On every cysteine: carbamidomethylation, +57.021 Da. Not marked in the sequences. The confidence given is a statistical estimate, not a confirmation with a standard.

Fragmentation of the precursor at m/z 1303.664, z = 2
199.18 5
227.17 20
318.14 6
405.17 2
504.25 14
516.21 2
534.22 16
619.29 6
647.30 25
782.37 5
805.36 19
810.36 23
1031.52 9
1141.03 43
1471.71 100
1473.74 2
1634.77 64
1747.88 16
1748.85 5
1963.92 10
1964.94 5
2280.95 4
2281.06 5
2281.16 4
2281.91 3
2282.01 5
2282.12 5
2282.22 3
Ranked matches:
* ILVPGYSEIYPVEDLIWDNTNR - 0.90
Elemental formula: C120H180N28O37 | Matched intensity: 83% | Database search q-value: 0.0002 | Taxon: Pseudomonas putida | Measured neutral mass: 2605.313 Da
Annotated peaks: [(199.18, "a2"), (227.17, "b2"), (318.14, "int. PGY"), (405.17, "int. PGYS"), (504.25, "y4"), (534.22, "int. PGYSE"), (647.30, "int. PGYSEI"), (805.36, "y6"), (1031.52, "y8"), (1141.03, "y19^2+"), (1471.71, "y12"), (1634.77, "y13"), (1747.88, "y14"), (1963.92, "y16"), (2281.06, "y19")]

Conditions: Species sampled: Pseudomonas putida KT2440. The sample was digested using trypsin. Instrument of acquisition: LTQ Orbitrap XL.